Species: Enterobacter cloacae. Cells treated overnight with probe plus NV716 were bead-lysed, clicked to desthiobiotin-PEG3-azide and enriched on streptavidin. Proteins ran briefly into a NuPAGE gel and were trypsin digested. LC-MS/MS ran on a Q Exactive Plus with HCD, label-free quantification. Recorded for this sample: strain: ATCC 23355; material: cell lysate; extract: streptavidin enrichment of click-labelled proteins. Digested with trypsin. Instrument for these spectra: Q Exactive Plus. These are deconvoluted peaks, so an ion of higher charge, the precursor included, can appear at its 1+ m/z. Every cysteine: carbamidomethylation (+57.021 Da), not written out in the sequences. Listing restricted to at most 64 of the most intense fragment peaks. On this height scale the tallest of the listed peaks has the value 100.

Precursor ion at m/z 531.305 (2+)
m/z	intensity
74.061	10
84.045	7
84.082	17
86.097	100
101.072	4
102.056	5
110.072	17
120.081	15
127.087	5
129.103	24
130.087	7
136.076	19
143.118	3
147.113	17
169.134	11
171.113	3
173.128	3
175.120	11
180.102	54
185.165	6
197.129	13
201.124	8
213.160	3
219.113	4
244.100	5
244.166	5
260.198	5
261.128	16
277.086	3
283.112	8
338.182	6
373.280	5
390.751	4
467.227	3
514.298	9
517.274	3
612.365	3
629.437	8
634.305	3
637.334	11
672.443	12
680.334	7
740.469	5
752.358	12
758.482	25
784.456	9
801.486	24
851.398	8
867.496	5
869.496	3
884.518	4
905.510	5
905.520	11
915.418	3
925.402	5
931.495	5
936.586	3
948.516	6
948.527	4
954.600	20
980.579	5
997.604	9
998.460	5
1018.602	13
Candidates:
#1 LM[Oxidation]EGAK[Carbamyl]LLK - high, 90%
Monoisotopic mass: 1060.5951 Da | Matched intensity: 41% | Backbone bonds with an ion: 6 of 8 | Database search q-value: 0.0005 | Precursor neutral mass: 1060.595 Da | Residues whose order the peaks leave open: G4-K6
Peak assignments: 84.045 -> immonium E-H2O; 84.082 -> immonium K-NH3; 86.097 -> immonium L/I; 102.056 -> immonium E; 129.103 -> y1-H2O; 130.087 -> y1-NH3; 147.113 -> y1; 197.129 -> b2-CH4SO; 260.198 -> y2; 261.128 -> b2; 373.280 -> y3; 672.443 -> y6; 784.456 -> y7-NH3; 801.486 -> y7; 884.518 -> y8-CH4SO; 931.495 -> y8-NH3; 948.516 -> y8